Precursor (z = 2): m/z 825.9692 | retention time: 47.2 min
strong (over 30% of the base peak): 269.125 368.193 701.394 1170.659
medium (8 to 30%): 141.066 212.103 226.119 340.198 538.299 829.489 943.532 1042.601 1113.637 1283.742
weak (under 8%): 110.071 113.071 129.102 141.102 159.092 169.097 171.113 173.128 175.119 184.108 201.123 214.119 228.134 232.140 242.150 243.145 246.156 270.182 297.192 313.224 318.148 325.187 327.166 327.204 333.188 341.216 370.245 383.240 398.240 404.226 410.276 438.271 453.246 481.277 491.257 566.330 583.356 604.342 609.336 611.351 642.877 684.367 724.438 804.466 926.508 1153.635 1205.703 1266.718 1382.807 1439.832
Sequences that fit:
#1 [Carbamyl]-PAGVLGAVNKPLSATGR (0.99)
Chemical formula: C71H123N23O22 | Theoretical neutral mass: 1649.9213 Da | Precursor mass error: +1.5 ppm | Cleavages seen: 16 of 16 | Protein: Sister chromatid cohesion protein PDS5 homolog A (PDS5A, Q29RF7) | Precursor neutral mass: 1649.924 Da | Order not fixed by the main ion series: none
Marked peaks:
113.07: a1
141.07: b1
171.11: int LG
173.13: int LS-CO
175.12: y1
184.11: a2
201.12: int LS
212.10: b2
214.12: int VN
228.13: int AGV
232.14: y2
242.15: int LGA
243.15: int NK
269.13: b3
270.18: int GVL
327.20: int GVLG
333.19: y3
340.20: a4
341.22: int AGVL
368.19: b4
404.23: y4
481.28: b5
491.26: y5
538.30: b6
604.34: y6
609.34: b7
684.37: y7-NH3
701.39: y7
829.49: y8
926.51: y9-NH3
943.53: y9
1042.60: y10
1113.64: y11
1153.64: y12-NH3
1170.66: y12
1266.72: y13-NH3
1283.74: y13
1382.81: y14
1439.83: y15

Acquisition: The sample was taken from Homo sapiens. Conditions of this sample: clinical group: histologically normal; time: adult; material: CD4+ T cells; extract: basic reversed-phase peptide fractionation; method: basic reversed-phase fractionation, LTQ Orbitrap Velos; fraction: 13. The peptides result from digestion with trypsin. Peptides were fragmented with HCD.